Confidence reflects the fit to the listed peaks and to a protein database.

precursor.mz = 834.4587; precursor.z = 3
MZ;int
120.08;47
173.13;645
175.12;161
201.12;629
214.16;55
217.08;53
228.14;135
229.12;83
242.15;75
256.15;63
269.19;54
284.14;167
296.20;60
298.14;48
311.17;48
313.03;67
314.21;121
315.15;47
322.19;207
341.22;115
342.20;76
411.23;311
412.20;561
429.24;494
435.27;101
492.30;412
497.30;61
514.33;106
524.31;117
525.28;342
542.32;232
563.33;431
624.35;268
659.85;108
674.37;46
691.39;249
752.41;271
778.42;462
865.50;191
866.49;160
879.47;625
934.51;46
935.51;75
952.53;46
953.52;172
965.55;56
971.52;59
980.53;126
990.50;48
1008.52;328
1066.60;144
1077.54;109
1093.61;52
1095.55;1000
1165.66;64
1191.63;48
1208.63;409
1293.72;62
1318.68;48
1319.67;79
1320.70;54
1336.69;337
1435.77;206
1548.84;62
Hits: {"SILDLPWQIVQISETSQAGLFR": 0.99}
Elemental formula: C114H181N29O34
Calculated mass: 2500.3326 Da
Matched intensity: 92%
From protein: DNA polymerase epsilon catalytic subunit A (POLE, Q07864)
Taxon: Homo sapiens
Precursor neutral mass: 2500.354 Da
Order not fixed by the main ion series: S1-I2, P6-Q8
Marked peaks: 120.08 = immonium F, 173.13 = a2, 175.12 = y1, 201.12 = b2, 214.16 = internal QI-28, 217.08 = internal SE, 228.14 = internal VQ, 229.12 = internal LD, 242.15 = internal QI, 256.15 = internal PW-28, 284.14 = internal PW, 296.20 = b3-18, 314.21 = b3, 315.15 = internal WQ, 322.19 = y2, 341.22 = internal QIV, 342.20 = internal ILD, 411.23 = b4-18, 412.20 = internal PWQ, 429.24 = b4, 435.27 = y3, 492.30 = y4, 514.33 = a5, 524.31 = b5-18, 525.28 = internal LPWQ, 542.32 = b5, 563.33 = y5, 624.35 = internal PWQIV, 659.85 = y12-18(2+), 674.37 = y6-17, 691.39 = y6, 752.41 = internal PWQIVQ, 778.42 = y7, 879.47 = y8, 935.51 = b8-18, 953.52 = b8, 971.52 = y17-18(2+), 980.53 = y17(2+), 990.50 = y9-18, 1008.52 = y9, 1066.60 = b9, 1077.54 = y10-18, 1095.55 = y10, 1208.63 = y11, 1293.72 = b11, 1318.68 = y12-18, 1319.67 = y12-17, 1336.69 = y12, 1435.77 = y13, 1548.84 = y14

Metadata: Taxon: Homo sapiens. Proteolysis was carried out with trypsin. Fragmentation method: HCD.